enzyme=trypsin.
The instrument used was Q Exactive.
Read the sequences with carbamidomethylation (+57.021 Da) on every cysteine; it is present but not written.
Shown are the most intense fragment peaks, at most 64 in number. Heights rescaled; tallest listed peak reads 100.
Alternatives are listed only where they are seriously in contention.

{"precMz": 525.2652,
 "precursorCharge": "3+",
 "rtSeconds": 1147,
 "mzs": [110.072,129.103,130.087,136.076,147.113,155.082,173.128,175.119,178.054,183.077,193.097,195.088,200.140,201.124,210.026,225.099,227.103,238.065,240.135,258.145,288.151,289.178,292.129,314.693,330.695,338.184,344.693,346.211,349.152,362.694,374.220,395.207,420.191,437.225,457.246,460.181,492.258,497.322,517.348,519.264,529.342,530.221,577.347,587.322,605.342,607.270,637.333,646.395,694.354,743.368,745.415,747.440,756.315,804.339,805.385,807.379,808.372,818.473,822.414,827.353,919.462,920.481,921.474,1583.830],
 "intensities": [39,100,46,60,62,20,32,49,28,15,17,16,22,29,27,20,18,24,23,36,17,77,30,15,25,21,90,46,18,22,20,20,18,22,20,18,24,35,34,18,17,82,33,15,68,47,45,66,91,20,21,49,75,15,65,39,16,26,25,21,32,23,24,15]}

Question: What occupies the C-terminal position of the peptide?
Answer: It is lysine (K).

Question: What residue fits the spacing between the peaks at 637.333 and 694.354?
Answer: That is a gap of 57.021, so it matches glycine (G) (residue mass 57.021).

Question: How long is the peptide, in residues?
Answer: Number of residues: 14.

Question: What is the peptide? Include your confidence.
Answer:
#1 LSHGPIM[Oxidation]QGYQAQK, firm

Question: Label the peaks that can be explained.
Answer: 110.072 -> imm H; 129.103 -> y1-H2O; 130.087 -> y1-NH3; 136.076 -> imm Y; 147.113 -> y1; 173.128 -> a2; 201.124 -> b2; 258.145 -> y2-NH3; 338.184 -> b3; 346.211 -> y3; 349.152 -> internal-QGY; 395.207 -> b4; 420.191 -> internal-GYQA; 457.246 -> y4-NH3; 492.258 -> b5; 519.264 -> parent-H2O+++; 577.347 -> a6; 605.342 -> b6; 637.333 -> y5; 694.354 -> y6; 805.385 -> y7-NH3; 822.414 -> y7

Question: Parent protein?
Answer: Chromosome 1, complete genome (FG00860.1, I1RBE3, Gibberella zeae), residues 122 to 135.

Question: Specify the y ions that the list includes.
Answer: y1, y3, y5, y6 and y7.